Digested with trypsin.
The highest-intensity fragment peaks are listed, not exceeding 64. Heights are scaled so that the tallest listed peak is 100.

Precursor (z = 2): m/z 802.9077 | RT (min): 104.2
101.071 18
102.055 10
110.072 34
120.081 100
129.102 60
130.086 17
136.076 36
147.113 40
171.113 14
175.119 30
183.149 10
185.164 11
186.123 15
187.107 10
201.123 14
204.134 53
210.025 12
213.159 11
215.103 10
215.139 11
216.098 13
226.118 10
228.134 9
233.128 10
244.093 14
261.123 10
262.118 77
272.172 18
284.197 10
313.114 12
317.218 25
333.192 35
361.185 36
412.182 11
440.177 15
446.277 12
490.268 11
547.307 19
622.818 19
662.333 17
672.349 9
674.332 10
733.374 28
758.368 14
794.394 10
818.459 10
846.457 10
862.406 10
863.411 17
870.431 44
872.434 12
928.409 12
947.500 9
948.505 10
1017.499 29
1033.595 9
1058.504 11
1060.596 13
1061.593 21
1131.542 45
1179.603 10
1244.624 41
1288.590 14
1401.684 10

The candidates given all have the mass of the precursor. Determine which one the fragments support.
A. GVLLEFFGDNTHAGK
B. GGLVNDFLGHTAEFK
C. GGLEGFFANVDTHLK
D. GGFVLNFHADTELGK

Answer: D
A count of matched b and y ions gives 3 for A, 2 for B, 2 for C and 18 for D.

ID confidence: 99%
Annotated peaks:
120.081	imm F
262.118	b3
129.102	y1-H2O
204.134	y2
1131.542	y10
870.431	y8
1244.624	y11
147.113	y1
361.185	b4
333.192	a4
110.072	imm H
1017.499	y9
733.374	y7
317.218	y3
622.818	y11^2+
547.307	y5
130.086	y1-NH3
662.333	y6
186.123	y2-H2O
1288.590	b12
171.113	internal-LG
872.434	b8
185.164	internal-VL-CO
1058.504	b10
213.159	internal-VL
187.107	y2-NH3
794.394	p-NH3^2+
1401.684	b13
102.055	imm E
228.134	internal-LN
672.349	y12^2+